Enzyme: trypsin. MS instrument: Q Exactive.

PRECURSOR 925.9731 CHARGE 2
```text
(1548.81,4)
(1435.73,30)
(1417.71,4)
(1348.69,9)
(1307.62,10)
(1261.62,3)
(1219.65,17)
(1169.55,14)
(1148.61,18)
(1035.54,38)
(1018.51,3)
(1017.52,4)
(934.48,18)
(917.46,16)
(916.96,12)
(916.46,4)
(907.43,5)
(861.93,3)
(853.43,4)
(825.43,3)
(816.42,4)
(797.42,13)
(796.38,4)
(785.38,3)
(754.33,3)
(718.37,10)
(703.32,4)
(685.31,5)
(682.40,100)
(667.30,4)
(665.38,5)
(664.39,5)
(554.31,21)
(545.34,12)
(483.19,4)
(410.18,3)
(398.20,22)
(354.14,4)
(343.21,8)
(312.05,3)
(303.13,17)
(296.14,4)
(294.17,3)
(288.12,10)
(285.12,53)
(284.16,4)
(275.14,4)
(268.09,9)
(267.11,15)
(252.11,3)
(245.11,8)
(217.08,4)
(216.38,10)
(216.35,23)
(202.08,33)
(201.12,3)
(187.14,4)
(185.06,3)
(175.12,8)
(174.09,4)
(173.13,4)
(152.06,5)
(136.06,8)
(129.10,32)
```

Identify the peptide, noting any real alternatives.
1. NSTISEAITHDHRELK (99%)

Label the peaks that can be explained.
- y1-H2O+, 129.10
- int IS-CO, 173.13
- a2+, 174.09
- b2-NH3+, 185.06
- int IS, 201.12
- b2+, 202.08
- int SE, 217.08
- a3+, 275.14
- b3-H2O+, 285.12
- int SEA, 288.12
- int HR, 294.17
- b3+, 303.13
- int THD, 354.14
- b4-H2O+, 398.20
- y4+, 545.34
- y5-H2O+, 664.39
- y5-NH3+, 665.38
- y5+, 682.40
- b7-H2O+, 685.31
- b7+, 703.32
- y12++, 718.37
- b14++, 796.38
- y6+, 797.42
- b8+, 816.42
- y14++, 825.43
- y7-H2O+, 916.46
- prec-H2O++, 916.96
- b9+, 917.46
- y7+, 934.48
- y8-H2O+, 1017.52
- y8-NH3+, 1018.51
- y8+, 1035.54
- y9+, 1148.61
- b11+, 1169.55
- y10+, 1219.65
- y11+, 1348.69
- y12-H2O+, 1417.71
- y12+, 1435.73
- y13+, 1548.81

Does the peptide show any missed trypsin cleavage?
Number missed: 1, directly after R13.

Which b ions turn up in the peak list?
b2, b3, b7, b8, b9, b11 and b14.